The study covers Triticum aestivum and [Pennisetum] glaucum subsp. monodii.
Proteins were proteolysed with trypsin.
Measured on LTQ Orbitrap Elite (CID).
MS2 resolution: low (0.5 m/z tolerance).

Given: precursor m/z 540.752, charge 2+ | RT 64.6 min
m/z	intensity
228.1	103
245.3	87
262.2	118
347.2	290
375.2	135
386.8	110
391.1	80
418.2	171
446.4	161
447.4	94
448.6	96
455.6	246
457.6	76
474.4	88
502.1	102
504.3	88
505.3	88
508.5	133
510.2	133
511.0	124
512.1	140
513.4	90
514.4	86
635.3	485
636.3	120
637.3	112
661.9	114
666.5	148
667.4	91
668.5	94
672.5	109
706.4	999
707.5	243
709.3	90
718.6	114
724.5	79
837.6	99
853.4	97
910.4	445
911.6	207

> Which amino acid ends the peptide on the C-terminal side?
Arginine, written R.

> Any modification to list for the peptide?
No, none.

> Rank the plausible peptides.
GLGFADEESR - confident, 99%

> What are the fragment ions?
y2 262.2 | y3 391.1 | y5 635.3 | y6 706.4 | y7 853.4 | y8 910.4 | b3 228.1 | b4 375.2 | b5 446.4 | a4 347.2 | y5 isotope 636.3 | y6 isotope 707.5 | y8 isotope 911.6

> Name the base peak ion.
The peak at m/z 706.4 is the ion y6, which here means the last 6 residues (ADEESR), charge 1+.

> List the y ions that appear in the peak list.
y2, y3, y5, y6, y7 and y8.

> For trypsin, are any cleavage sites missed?
No missed sites.